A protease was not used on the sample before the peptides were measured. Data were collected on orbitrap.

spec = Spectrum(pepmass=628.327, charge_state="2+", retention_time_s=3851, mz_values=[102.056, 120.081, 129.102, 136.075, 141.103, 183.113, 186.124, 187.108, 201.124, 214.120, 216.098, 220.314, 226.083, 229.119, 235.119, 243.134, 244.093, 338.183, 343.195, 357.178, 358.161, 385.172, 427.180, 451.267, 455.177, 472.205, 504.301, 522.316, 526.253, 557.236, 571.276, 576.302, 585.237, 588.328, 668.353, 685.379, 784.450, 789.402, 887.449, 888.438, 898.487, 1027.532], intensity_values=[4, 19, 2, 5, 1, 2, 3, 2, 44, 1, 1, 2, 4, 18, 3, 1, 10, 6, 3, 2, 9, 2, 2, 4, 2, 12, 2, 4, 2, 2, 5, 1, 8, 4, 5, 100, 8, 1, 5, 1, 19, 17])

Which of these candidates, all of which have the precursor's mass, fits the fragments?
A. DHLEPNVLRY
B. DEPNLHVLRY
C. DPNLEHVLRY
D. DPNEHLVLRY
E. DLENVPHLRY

DLENVPHLRY, labeled E. Matches (b and y ions) = 2 for A, 2 for B, 2 for C, 2 for D and 12 for E.

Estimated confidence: very strong, 99%
Matched peaks: {"102.06": "imm E", "136.08": "imm Y", "186.12": "NV-CO internal", "201.12": "a2+", "214.12": "NV internal", "216.10": "EN-CO internal", "226.08": "EN-H2O internal", "229.12": "b2+", "235.12": "PH internal", "243.13": "LE internal", "244.09": "EN internal", "338.18": "y2+", "343.20": "y5++", "357.18": "LEN internal", "358.16": "b3+", "451.27": "y3+", "455.18": "b4-NH3+", "472.21": "b4+", "571.28": "b5+", "588.33": "y4+", "668.35": "y5-NH3+", "685.38": "y5+", "784.45": "y6+", "898.49": "y7+", "1027.53": "y8+"}